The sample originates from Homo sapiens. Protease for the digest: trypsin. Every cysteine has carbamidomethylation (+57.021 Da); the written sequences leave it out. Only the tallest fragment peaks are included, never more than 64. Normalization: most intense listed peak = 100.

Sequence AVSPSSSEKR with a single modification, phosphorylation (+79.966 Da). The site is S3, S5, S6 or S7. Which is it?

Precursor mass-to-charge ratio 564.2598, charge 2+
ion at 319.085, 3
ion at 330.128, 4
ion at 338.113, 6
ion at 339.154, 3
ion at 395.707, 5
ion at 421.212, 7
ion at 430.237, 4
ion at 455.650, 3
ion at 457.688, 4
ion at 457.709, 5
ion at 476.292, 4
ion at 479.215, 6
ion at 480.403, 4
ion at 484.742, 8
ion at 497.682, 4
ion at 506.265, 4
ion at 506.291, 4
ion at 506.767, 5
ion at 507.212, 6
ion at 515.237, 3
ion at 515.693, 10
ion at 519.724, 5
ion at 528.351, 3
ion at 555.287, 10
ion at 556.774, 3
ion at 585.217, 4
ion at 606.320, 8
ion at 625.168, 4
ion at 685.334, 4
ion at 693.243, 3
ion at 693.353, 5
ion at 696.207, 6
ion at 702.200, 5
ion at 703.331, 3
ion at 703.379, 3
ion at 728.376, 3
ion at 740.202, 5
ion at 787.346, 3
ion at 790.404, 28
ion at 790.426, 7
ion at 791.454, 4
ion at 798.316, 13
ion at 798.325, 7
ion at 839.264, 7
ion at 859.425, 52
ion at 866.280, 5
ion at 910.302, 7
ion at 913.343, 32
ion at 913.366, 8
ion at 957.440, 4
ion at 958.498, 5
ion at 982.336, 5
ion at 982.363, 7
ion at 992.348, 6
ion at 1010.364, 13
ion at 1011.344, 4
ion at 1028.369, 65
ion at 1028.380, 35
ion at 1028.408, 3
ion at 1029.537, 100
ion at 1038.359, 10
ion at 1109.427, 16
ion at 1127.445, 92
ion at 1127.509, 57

S3 carries the modification: AVS(+79.97)PSSSEKR. Looking at b3 at 338.113, y7^2 at 395.707 and y7 at 790.404, the match is with S3, not with S5. Fits S3, not S6: b3 at 338.113, y5 at 606.320 and y7 at 790.404. When tested against b3 at 338.113, y5 at 606.320 and y7 at 790.404, the placement at S3 holds and the placement at S7 does not.

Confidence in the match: high
Peak assignments: 1127.509 is precursor, 859.425 is y8-H3PO4, 790.404 is y7, 606.320 is y5, 338.113 is b3, 395.707 is y7^2, 693.353 is y6, 958.498 is y9-H3PO4